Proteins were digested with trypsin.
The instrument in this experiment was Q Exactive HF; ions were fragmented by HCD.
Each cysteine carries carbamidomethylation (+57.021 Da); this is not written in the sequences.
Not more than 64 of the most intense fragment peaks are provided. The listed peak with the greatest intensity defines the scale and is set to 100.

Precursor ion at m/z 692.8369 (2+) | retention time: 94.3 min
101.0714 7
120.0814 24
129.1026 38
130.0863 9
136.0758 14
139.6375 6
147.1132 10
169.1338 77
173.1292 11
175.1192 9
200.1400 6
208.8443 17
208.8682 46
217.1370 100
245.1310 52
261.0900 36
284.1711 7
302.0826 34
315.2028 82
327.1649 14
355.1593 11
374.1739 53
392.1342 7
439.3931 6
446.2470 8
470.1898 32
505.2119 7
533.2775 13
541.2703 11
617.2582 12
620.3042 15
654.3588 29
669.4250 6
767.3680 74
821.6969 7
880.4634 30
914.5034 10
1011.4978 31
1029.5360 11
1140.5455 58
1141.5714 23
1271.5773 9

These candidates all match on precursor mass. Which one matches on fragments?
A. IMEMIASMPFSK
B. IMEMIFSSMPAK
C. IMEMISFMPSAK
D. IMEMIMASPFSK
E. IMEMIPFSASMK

B; IMEMIFSSMPAK.

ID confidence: firm
Peak identities: 217.1370 (a(2)), 315.2028 (y(3)), 767.3680 (y(7)), 1140.5455 (y(10)), 374.1739 (b(3)), 245.1310 (b(2)), 129.1026 (y(1)-18), 261.0900 (int(ME)), 1011.4978 (y(9)), 880.4634 (y(8)), 120.0814 (immonium F), 620.3042 (y(6)), 533.2775 (y(5)), 147.1132 (y(1)), 1271.5773 (y(11)), 130.0863 (y(1)-17), 446.2470 (y(4)), 505.2119 (b(4)), 200.1400 (y(2)-18)